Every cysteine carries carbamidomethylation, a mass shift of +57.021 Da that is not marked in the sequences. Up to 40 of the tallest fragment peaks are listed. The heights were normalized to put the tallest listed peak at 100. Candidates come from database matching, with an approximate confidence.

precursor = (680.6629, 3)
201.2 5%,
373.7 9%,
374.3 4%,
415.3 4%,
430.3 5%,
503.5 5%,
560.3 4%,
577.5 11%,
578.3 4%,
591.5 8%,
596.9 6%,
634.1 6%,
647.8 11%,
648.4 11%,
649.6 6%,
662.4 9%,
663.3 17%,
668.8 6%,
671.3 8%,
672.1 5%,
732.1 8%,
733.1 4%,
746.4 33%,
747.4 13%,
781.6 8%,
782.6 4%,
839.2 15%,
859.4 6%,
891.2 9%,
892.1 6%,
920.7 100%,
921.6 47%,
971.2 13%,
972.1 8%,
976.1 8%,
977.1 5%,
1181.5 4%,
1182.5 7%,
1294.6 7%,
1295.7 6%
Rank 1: VTYDVVFHGYLPNEGDSK (highly likely, 90%)
PTMs: none; Chemical formula: C93H134N22O30; Calculated mass: 2038.9636 Da; Precursor error: +1.6 ppm; Explained intensity: 56%; Bonds covered: 7 of 17; Species: Hathewaya histolytica; Observed mass: 2038.967 Da
Interpreted peaks:
201.2 5% b2,
373.7 9% y7²⁺,
374.3 4% unknown,
415.3 4% unknown,
430.3 5% y8²⁺,
503.5 5% unknown,
560.3 4% b5-H2O,
577.5 11% unknown,
578.3 4% unknown,
591.5 8% b10²⁺,
596.9 6% unknown,
634.1 6% unknown,
647.8 11% b11²⁺ or y17³⁺,
648.4 11% unknown,
649.6 6% unknown,
662.4 9% unknown,
663.3 17% unknown,
668.8 6% unknown,
671.3 8% unknown,
672.1 5% unknown,
732.1 8% y13²⁺,
733.1 4% unknown,
746.4 33% y7,
747.4 13% y7 iso1,
781.6 8% y14²⁺,
782.6 4% unknown,
839.2 15% y15²⁺,
859.4 6% y8,
891.2 9% unknown,
892.1 6% unknown,
920.7 100% y16²⁺,
921.6 47% unknown,
971.2 13% y17²⁺,
972.1 8% unknown,
976.1 8% unknown,
977.1 5% unknown,
1181.5 4% b10,
1182.5 7% unknown,
1294.6 7% b11,
1295.7 6% b11 iso1

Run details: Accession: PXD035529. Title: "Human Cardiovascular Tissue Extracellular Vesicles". Recorded for this sample: organism: Homo sapiens; material: aortic valve tissue extracellular vesicles. Digestion enzyme: trypsin. Which instrument and fragmentation? Orbitrap Fusion Lumos and CID. Expect fragment mass errors of up to 0.5 m/z.